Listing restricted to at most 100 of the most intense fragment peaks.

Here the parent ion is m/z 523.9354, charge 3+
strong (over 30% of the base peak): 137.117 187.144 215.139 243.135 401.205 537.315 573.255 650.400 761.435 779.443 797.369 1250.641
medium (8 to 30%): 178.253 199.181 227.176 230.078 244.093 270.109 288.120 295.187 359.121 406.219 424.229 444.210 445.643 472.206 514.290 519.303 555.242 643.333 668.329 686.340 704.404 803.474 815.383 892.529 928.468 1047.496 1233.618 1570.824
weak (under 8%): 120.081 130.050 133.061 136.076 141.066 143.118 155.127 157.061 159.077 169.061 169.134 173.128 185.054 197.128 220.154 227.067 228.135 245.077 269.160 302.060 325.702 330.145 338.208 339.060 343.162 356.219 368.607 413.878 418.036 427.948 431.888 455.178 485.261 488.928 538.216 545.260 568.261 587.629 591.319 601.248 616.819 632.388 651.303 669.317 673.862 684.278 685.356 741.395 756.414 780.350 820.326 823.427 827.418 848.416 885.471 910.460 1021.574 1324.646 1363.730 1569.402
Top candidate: EILEAEIESHHPR[Label:13C(6)15N(4)] (uncertain)
Precursor neutral mass: 1568.784 Da
Marked peaks: a2 at 215.139; b2 at 243.135; y5 at 643.333; b3 at 356.219; b3-H2O at 338.208; y7 at 885.471; b4 at 485.261

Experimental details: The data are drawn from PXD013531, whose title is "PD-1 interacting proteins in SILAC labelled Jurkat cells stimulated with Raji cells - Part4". Source species: Homo sapiens. The proteins underwent trypsin digestion. Source instrument: Orbitrap Fusion Lumos. Where isotope peaks gave a fragment's charge, it was converted to its singly charged m/z.